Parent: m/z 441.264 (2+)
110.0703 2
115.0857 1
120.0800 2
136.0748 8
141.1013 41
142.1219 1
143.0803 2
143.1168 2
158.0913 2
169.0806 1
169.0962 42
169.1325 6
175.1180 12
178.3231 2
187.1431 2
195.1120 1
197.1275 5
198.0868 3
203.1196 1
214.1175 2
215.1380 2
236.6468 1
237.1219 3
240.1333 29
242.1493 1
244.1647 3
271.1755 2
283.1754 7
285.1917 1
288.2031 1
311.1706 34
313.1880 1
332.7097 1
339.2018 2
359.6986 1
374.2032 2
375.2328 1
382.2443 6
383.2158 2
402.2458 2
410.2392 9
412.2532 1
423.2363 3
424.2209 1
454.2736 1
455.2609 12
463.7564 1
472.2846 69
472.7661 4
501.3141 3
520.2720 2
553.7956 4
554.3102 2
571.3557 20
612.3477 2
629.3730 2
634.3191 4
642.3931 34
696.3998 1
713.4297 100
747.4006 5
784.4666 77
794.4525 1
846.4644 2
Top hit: PAAAVPSLR
Confidence: 99%
Mods: none | Elemental formula: C39H68N12O11 | Backbone bonds with an ion: 8 of 8 | Observed mass: 880.513 Da | Order not shown by the fragments: none
Assignments: y1 at 175.1180 | y2 at 288.2031 | y3 at 375.2328 | y4 at 472.2846 | y4^2 at 236.6468 | y5 at 571.3557 | y6 at 642.3931 | y7 at 713.4297 | y8 at 784.4666 | b2 at 169.0962 | b3 at 240.1333 | b4 at 311.1706 | b5 at 410.2392 | y1-NH3 at 158.0913 | y2-NH3 at 271.1755 | y4-H2O at 454.2736 | y4-NH3 at 455.2609 | y6-NH3^2 at 313.1880 | y7-NH3 at 696.3998 | a2 at 141.1013 | a4 at 283.1754 | a5 at 382.2443 | internal AA-CO at 115.0857 | internal AA at 143.0803 | internal VP-CO at 169.1325 | internal VP at 197.1275 | internal AAA at 214.1175 | internal AAV at 242.1493 | internal AAVP at 339.2018

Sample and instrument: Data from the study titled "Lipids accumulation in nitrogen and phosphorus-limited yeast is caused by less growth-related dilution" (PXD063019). Species in the dataset: Yarrowia lipolytica and Rhodotorula toruloides. Conditions of this sample: strain: IFO0880; material: cells; method: label-free data-dependent acquisition, Orbitrap Fusion Lumos. For digestion, trypsin was used. For these spectra the fragmentation method was HCD.